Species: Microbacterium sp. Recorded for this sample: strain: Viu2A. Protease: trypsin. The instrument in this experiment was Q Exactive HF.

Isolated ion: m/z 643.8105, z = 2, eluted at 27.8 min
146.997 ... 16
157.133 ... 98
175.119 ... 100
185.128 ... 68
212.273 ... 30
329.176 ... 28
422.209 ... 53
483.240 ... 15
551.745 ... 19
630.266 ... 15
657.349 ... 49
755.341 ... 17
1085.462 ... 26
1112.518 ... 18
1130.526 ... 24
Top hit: LAGSDADYYRR (confidence 99%)
Modified residues: none
Formula: C55H83N17O19
Calculated monoisotopic mass: 1285.6051 Da
Explained intensity: 85%
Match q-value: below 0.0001
Source protein: Catalase (NMQ05_17620, A0ACD4B5A3)
Residues: 231-241
Residues whose order the peaks leave open: L1-A2, G3-S4, A6-D7, Y8-R10
Explained peaks: [(175.12, "y1"), (157.13, "a2"), (185.13, "b2"), (422.21, "y6(2+)"), (657.35, "y4"), (329.18, "b4"), (1085.46, "y9-17"), (551.75, "y9(2+)"), (1112.52, "b10"), (755.34, "y5-17"), (630.27, "b7")]